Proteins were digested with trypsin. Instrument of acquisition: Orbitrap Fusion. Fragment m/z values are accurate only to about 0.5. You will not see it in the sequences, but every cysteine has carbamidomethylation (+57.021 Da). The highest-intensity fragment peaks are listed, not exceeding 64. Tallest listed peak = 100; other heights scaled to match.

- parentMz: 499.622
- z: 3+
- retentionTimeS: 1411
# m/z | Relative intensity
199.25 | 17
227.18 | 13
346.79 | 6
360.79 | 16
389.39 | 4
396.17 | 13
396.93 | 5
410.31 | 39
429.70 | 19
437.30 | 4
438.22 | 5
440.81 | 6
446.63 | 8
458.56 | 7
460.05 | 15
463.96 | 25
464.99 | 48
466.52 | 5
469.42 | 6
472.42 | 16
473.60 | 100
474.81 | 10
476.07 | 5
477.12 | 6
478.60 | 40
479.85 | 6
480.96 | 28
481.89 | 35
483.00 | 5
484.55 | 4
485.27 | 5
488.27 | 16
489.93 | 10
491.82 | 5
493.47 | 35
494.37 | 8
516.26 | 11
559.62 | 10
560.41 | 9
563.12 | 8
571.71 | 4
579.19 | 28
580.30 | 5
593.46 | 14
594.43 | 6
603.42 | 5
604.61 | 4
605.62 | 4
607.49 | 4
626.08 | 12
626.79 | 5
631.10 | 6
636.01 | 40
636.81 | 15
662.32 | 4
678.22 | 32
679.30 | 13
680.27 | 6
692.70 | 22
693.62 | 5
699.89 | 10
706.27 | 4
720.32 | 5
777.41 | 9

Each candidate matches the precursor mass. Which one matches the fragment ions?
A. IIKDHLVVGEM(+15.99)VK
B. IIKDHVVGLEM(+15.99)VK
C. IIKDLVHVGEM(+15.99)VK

Choose A, IIKDHLVVGEM(+15.99)VK. How many b and y ions does each candidate match? 15 for A, 10 for B and 10 for C.

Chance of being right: 99%
Fragment matches: 579.19 y5 | 678.22 y6 | 777.41 y7 | 389.39 y7(2+) | 571.71 y10(2+) | 636.01 y11(2+) | 692.70 y12(2+) | 227.18 b2 | 720.32 b6 | 360.79 b6(2+) | 410.31 b7(2+) | 460.05 b8(2+) | 488.27 b9(2+) | 199.25 a2 | 493.47 precursor-H2O(3+) | 580.30 y5 isotope | 679.30 y6 isotope